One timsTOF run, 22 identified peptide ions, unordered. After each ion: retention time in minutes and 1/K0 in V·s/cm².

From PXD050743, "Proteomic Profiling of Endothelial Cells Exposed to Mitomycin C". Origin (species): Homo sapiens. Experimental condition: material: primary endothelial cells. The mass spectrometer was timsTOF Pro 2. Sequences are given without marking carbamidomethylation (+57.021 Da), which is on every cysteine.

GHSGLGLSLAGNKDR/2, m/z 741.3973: 16.1 min, 1/K0 1.101
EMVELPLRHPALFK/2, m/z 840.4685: 40.2 min, 1/K0 1.133
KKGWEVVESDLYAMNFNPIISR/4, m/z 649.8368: 54.4 min, 1/K0 0.915
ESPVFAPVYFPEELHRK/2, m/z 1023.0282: 43.7 min, 1/K0 1.196
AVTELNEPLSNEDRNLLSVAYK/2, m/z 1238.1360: 44.2 min, 1/K0 1.337
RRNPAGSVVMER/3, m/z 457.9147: 8.8 min, 1/K0 0.775
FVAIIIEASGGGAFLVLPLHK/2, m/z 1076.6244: 61.6 min, 1/K0 1.330
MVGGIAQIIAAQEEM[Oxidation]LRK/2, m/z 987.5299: 51.4 min, 1/K0 1.264
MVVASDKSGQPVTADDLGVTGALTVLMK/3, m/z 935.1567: 57.3 min, 1/K0 1.182
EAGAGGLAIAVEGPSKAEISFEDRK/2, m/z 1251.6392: 37.8 min, 1/K0 1.378
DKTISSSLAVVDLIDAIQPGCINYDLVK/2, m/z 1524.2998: 62.3 min, 1/K0 1.476
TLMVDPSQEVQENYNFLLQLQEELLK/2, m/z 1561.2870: 64.0 min, 1/K0 1.485
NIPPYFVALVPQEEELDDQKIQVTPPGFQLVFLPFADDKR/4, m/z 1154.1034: 62.8 min, 1/K0 1.035
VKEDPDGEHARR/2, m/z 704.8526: 4.4 min, 1/K0 0.916
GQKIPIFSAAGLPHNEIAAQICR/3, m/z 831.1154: 44.3 min, 1/K0 1.067
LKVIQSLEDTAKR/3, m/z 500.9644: 23.2 min, 1/K0 0.808
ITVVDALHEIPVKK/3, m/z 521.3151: 38.8 min, 1/K0 0.816
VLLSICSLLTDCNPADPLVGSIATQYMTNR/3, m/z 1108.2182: 62.6 min, 1/K0 1.290
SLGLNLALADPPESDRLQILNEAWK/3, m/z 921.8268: 58.8 min, 1/K0 1.027
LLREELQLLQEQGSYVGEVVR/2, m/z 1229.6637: 53.4 min, 1/K0 1.360
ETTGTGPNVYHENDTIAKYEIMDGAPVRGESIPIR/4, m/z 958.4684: 39.9 min, 1/K0 1.151
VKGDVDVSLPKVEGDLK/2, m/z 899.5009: 29.7 min, 1/K0 1.156